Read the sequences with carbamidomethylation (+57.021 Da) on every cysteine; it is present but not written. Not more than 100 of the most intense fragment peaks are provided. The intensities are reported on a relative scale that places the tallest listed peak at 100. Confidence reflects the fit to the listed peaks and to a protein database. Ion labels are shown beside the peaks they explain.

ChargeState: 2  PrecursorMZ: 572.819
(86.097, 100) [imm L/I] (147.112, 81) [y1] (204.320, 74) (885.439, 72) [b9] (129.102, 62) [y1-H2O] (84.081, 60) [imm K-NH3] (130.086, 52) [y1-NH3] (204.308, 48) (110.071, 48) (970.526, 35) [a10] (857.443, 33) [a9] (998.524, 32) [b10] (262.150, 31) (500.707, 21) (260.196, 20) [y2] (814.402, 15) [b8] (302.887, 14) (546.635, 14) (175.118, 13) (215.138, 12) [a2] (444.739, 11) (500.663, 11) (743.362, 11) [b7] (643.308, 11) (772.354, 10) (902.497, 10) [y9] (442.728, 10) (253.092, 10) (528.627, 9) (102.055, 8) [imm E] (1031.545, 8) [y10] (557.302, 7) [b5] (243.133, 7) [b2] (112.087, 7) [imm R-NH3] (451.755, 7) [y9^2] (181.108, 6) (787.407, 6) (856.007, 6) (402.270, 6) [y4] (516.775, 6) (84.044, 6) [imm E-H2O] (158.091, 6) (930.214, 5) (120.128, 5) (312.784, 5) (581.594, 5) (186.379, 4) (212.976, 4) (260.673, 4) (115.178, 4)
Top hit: IEGTRGEAALK
Match confidence: very strong
PTMs: none | Formula: C48H85N15O17 | Monoisotopic mass: 1143.6248 Da | Share of listed intensity explained: 62% | Backbone bonds with an ion: 7 of 10 | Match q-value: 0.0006 | Taxon: Mus musculus

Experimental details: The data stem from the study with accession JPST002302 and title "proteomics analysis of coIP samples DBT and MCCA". Sample from Mus musculus. Recorded for this sample: genotype: wild type; treatment: anti-DBT antibody pull-down. Digestion enzyme: trypsin. Mass spectrometer Q Exactive, fragmentation HCD.